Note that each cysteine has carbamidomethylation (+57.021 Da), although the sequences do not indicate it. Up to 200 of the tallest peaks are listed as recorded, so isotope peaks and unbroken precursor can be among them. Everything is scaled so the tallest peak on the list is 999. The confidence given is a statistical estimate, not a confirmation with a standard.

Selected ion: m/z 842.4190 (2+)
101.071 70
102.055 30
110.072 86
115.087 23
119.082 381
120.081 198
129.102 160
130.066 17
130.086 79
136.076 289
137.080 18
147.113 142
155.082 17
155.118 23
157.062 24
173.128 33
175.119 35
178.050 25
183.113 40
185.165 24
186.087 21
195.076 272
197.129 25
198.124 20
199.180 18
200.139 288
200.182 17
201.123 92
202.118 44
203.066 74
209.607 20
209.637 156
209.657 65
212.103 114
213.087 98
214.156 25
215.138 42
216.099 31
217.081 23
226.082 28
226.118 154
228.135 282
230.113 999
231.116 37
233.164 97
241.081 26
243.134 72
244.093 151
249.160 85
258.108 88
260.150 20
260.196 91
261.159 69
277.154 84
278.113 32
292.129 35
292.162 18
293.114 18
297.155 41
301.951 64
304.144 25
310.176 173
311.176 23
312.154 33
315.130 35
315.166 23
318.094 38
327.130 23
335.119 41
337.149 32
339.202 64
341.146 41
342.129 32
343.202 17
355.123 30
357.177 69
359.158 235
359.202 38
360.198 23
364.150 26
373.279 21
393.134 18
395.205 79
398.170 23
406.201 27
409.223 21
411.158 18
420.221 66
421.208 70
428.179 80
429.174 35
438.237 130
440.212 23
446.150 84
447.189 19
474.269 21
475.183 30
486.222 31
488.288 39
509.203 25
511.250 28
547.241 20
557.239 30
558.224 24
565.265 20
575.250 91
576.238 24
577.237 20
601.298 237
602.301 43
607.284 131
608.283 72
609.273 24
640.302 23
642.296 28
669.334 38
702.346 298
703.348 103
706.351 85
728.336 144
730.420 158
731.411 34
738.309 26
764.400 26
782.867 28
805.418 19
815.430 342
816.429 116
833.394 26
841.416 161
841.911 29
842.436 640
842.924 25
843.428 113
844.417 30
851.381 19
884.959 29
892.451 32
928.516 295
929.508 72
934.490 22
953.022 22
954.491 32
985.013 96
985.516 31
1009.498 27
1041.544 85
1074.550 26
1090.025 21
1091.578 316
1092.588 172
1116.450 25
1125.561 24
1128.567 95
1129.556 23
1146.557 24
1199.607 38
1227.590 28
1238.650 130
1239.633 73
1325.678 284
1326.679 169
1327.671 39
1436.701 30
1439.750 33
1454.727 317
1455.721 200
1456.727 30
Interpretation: TQESFYLLTYQYK
Conf.: secure
Chemical formula: C80H114N16O24; Mass error: +2.5 ppm; Backbone bonds with an ion: 11 of 12; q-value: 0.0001
Ions assigned: b2 at 230.113, y6 at 815.430, y11 at 1454.727, y8 at 1091.578, y5 at 702.346, y7 at 928.516, imm Y at 136.076, y10 at 1325.678, y4 at 601.298, b3 at 359.158, y11 isotope at 1455.721, imm F at 120.081, y2 at 310.176, y8 isotope at 1092.588, y10 isotope at 1326.679, y1-H2O at 129.102, y1 at 147.113, y3 at 438.237, y9 at 1238.650, y6 isotope at 816.429, b2-H2O at 212.103, y5 isotope at 703.348, b2-NH3 at 213.087, b5-H2O at 575.250, internal QE at 258.108, internal YL-CO at 249.160, internal YL at 277.154, b4-H2O at 428.179, y1-NH3 at 130.086, y3-NH3 at 421.208, imm Q at 101.071, y3-H2O at 420.221, a2 at 202.118, y4 isotope at 602.301, internal LT at 215.138, b3-H2O at 341.146, b2 isotope at 231.116, internal YQ at 292.129, b3-NH3 at 342.129, imm E at 102.055, y11-H2O at 1436.701, y11 2nd isotope at 1456.727, y8-NH3 at 1074.550, internal ESF at 364.150, b6-H2O at 738.309, internal LT-H2O at 197.129, y2 isotope at 311.176, internal SFY at 398.170, internal ES at 217.081, imm Y isotope at 137.080

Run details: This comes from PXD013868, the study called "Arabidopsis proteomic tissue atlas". The sample derives from Arabidopsis thaliana. Conditions of this sample: strain: Columbia-0; genotype: wild type. The sample was digested using trypsin. MS instrument: Q Exactive HF | fragmentation: HCD.